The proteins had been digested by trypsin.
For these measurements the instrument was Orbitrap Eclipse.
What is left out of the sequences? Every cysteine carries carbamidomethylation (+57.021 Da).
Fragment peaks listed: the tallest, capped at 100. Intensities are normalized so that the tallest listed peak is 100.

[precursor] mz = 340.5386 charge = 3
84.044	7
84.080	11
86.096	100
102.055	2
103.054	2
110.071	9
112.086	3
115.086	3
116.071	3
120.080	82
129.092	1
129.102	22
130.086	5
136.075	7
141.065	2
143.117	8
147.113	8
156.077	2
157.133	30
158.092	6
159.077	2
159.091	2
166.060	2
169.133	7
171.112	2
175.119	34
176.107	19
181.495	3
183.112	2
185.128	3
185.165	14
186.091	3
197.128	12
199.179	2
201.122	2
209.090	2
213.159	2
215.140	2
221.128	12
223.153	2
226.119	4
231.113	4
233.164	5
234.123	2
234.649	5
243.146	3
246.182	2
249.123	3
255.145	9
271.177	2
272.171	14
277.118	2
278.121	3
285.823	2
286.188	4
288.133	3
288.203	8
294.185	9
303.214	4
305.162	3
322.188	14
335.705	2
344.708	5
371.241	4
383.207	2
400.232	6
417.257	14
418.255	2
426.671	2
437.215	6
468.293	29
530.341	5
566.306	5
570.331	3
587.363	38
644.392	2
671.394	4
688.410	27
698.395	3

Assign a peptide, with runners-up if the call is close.
  ALFTGINKR | 0.99

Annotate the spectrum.
175.119 → y1
303.214 → y2
417.257 → y3
530.341 → y4
587.363 → y5
294.185 → y5++
688.410 → y6
344.708 → y6++
185.128 → b2
158.092 → y1-NH3
286.188 → y2-NH3
400.232 → y3-NH3
570.331 → y5-NH3
335.705 → y6-H2O++
157.133 → a2
141.065 → TG-H2O internal
143.117 → GI-CO internal
159.077 → TG internal
171.112 → GI internal
221.128 → FT-CO internal
231.113 → FT-H2O internal
243.146 → NK internal
249.123 → FT internal
84.080 → imm K-NH3
86.096 → imm L/I
112.086 → imm R-NH3
120.080 → imm F

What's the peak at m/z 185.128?
That's b2 at m/z 185.128, in other words the first 2 residues (AL), charge 1+.

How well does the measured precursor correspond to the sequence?
The calculated value is m/z 340.5381, and the resulting error is +1.6 ppm.

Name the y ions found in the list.
y1, y2, y3, y4, y5 and y6.

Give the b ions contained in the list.
b2.